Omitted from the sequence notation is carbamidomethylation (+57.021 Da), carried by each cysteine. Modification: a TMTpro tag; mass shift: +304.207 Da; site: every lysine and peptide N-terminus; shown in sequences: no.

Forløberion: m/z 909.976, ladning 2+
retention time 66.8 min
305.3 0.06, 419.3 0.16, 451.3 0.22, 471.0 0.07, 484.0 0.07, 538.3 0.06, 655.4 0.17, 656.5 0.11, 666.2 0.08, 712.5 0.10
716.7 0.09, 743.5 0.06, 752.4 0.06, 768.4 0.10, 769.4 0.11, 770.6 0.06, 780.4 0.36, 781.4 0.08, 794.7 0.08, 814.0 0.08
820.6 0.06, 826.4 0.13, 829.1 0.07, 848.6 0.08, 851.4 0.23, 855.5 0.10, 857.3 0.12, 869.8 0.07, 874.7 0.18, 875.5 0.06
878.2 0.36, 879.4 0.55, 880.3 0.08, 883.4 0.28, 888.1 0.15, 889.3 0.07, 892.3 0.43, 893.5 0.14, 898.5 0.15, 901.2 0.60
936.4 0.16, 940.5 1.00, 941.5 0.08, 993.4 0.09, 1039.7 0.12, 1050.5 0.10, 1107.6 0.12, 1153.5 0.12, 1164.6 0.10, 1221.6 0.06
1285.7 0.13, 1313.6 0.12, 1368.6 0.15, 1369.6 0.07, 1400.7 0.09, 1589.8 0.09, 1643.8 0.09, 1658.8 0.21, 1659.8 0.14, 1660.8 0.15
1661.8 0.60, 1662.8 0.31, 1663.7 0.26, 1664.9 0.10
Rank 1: NSCNVGGGGGGFK
Posterior probability: 0.99
Not ruled out: none
Modified residues: only the fixed ones
Molecular formula: C64[13C]14H125N19[15N]4O24S
Matched intensity: 52%
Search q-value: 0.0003
Species: Homo sapiens
Neutral mass: 1817.937 Da
Order taken from the database: none
Annotated peaks: {"419.3": "b1", "451.3": "y1", "471.0": "y8(2+)", "655.4": "y3", "666.2": "b3", "712.5": "y4", "769.4": "y5", "770.6": "y5 13C", "780.4": "b4", "781.4": "b4 13C", "826.4": "y6", "851.4": "a5", "879.4": "b5", "880.3": "b5 13C", "883.4": "y7", "901.2": "precursor-H2O(2+)", "936.4": "b6", "940.5": "y8", "941.5": "y8 13C", "993.4": "b7", "1050.5": "b8", "1107.6": "b9", "1153.5": "y10", "1164.6": "b10", "1221.6": "b11", "1313.6": "y11", "1368.6": "b12", "1369.6": "b12 13C", "1400.7": "y12"}

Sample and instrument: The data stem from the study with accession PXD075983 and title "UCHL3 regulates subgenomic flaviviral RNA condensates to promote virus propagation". Sample source (organism): Homo sapiens. Sample conditions: strain: HEK293; material: streptavidin pulldown of cell lysate; extract: biotinylated proteins (BASU proximity labelling, streptavidin enrichment); mixed conditions: ZIKV sfRNA-BoxB or control RNA motif, Zika virus or mock infection. Enzymatic digestion was performed using trypsin. The instrument in this experiment was Q Exactive HF; ions were fragmented by CID. Fragment masses are of low resolution, good to about 0.5 m/z.